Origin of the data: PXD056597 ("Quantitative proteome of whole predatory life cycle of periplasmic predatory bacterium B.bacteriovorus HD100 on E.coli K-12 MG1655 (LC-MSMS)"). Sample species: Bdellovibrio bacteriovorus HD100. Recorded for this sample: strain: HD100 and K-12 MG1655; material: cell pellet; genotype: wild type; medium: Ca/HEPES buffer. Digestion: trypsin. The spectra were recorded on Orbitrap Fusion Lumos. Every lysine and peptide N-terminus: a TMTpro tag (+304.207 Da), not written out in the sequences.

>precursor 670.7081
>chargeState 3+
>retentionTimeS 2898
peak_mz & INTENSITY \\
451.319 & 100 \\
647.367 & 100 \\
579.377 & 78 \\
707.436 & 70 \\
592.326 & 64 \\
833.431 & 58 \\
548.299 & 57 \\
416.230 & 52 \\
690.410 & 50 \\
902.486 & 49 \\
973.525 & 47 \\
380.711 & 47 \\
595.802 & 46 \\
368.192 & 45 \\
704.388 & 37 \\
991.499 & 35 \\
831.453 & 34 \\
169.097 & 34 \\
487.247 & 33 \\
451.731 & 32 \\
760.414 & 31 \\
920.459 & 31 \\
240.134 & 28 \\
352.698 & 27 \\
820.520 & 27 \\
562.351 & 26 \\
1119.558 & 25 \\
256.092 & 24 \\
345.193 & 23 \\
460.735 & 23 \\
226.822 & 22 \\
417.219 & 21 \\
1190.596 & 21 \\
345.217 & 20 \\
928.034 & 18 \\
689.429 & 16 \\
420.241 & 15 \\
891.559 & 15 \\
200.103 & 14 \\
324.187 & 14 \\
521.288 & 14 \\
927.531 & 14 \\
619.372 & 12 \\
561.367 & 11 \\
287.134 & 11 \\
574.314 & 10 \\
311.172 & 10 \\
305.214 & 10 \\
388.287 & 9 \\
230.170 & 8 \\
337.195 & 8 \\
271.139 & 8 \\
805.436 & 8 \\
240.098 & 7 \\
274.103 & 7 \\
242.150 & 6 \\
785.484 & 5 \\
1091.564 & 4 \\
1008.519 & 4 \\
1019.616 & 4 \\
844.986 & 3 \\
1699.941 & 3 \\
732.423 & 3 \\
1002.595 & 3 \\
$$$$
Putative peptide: DQVGESAQAIQQK [low, 60%]; else DQVGESAQALQQK [very low, 35%]
Measured neutral mass: 2009.102 Da
Fragment ions for the first candidate:
  451.319 y_1
  647.367 b_3
  579.377 y_2
  707.436 y_3
  833.431 b_5
  548.299 b_2
  690.410 y_3-17
  704.388 b_4
  991.499 b_7
  920.459 b_6
  820.520 y_4
  562.351 y_2-17
  1119.558 b_8
  256.092 int GES-18
  1190.596 b_9
  689.429 y_3-18
  420.241 b_1
  891.559 y_5
  200.103 int AQ
  619.372 a_3
  561.367 y_2-18
  287.134 int SAQ
  305.214 tag ion
  271.139 int AQA
  805.436 a_5
  274.103 int GES
  242.150 int IQ
  1091.564 a_8
  1019.616 y_6
  1002.595 y_6-17